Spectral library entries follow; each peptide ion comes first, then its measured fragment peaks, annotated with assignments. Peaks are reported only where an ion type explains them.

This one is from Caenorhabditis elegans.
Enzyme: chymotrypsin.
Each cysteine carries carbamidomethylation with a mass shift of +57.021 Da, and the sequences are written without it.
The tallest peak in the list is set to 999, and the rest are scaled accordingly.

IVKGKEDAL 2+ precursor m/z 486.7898
102.055 64 imm E
132.102 120 y1
185.165 822 a2
203.139 49 y2
213.160 148 b2
297.156 42 int(GKE-H2O)
314.219 93 int(KGK)
315.167 61 int(GKE)
430.194 93 int(GKED)
443.262 45 int(KGKE)
575.304 55 y5
614.316 59 y6-H2O
632.326 416 y6
742.410 67 y7-H2O
743.395 168 y7-NH3
760.421 999 y7
859.489 328 y8
Confidence in the match: secure